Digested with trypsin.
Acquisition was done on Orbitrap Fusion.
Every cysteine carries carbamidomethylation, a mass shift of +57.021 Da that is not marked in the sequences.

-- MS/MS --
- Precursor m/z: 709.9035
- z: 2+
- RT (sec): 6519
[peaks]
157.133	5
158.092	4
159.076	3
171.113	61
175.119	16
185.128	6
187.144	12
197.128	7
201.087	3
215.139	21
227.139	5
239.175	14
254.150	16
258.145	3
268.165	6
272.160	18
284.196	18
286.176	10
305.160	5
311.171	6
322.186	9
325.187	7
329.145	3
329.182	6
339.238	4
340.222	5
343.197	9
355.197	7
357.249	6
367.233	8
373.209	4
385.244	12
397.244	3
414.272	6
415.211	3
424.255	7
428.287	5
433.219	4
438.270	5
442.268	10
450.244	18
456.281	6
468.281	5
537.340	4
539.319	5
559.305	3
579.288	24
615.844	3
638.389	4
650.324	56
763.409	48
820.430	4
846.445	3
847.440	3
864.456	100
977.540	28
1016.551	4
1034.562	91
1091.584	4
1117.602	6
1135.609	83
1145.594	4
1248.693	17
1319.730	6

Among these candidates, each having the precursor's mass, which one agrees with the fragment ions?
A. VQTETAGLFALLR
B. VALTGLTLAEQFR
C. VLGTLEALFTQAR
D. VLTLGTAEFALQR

B: VALTGLTLAEQFR.

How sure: very strong, 99%
Fragment assignments: 864.456 [y7]; 1034.562 [y9]; 1135.609 [y10]; 171.113 [b2]; 650.324 [y5]; 763.409 [y6]; 977.540 [y8]; 579.288 [y4]; 215.139 [internal-LT]; 272.160 [internal-LTG]; 284.196 [b3]; 450.244 [y3]; 1248.693 [y11]; 175.119 [y1]; 254.150 [internal-LTG-H2O]; 385.244 [b4]; 187.144 [internal-LT-CO]; 286.176 [internal-ALT]; 442.268 [b5]; 322.186 [y2]; 343.197 [internal-ALTG]; 367.233 [b4-H2O]; 424.255 [b5-H2O]; 197.128 [internal-LT-H2O]; 357.249 [a4]; 1117.602 [y10-H2O]; 185.128 [internal-AL]; 1319.730 [y12]; 414.272 [a5]; 268.165 [internal-ALT-H2O]; 157.133 [internal-AL-CO]; 305.160 [y2-NH3]; 1016.551 [y9-H2O]; 373.209 [internal-TGLT]; 433.219 [y3-NH3]; 537.340 [b6-H2O]; 638.389 [b7-H2O]; 158.092 [y1-NH3]; 559.305 [y10-H2O 2+]; 159.076 [internal-TG]; 615.844 [y11-H2O 2+]; 846.445 [y7-H2O]; 329.145 [internal-AEQ]; 201.087 [internal-AE]